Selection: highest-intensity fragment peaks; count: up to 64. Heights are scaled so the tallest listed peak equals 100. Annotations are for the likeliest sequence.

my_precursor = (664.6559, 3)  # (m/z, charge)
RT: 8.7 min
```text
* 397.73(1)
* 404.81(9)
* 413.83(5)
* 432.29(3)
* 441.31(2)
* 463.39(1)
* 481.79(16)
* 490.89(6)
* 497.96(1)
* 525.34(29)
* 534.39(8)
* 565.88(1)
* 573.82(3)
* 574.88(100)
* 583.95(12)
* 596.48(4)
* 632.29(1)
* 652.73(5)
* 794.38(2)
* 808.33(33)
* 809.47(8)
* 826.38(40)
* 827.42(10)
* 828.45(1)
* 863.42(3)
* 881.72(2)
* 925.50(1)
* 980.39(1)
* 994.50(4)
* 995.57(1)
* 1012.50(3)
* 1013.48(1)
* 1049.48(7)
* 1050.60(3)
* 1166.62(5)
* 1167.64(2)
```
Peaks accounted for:
y8 826.38
y8++ 413.83
y9 +V 925.50
y10 +S 1012.50
b8++ 534.39
b9 +V 1166.62
b9++ 583.95
y8-H2O++ 404.81
y10-H2O 994.50
b6-H2O 863.42
b7-H2O++ 481.79
b8-H2O 1049.48
b8-H2O++ 525.34
b9-H2O++ 574.88
y8 isotope 827.42
y10-H2O isotope 995.57
y10 isotope 1013.48
b8-H2O isotope 1050.60
b9 isotope 1167.64
Rank 1: [TMT6plex]-TDYNASVSVPD[Dehydrated]SSGPER
Confidence: 15%
Also possible: [TMT6plex]-TDYNASVSVPDS[Dehydrated]SGPER (prob. 10%); [TMT6plex]-TDYNASVSVPDSS[Dehydrated]GPER (prob. 10%); [TMT6plex]-TDYNASVSVPDSSGPE[Dehydrated]R (prob. 5%); other (prob. 60%)
Positional isomers that this scan does not fully resolve.
Observed mass: 1990.946 Da

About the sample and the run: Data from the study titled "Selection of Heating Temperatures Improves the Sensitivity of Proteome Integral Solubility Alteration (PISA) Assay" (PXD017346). The sample analysed here came from Homo sapiens. Sample details: material: cell line lysate. Digestion of the proteins employed trypsin. Recorded with CID fragmentation (instrument: Orbitrap Fusion). Low-resolution MS/MS; allow 0.5 m/z on fragment masses.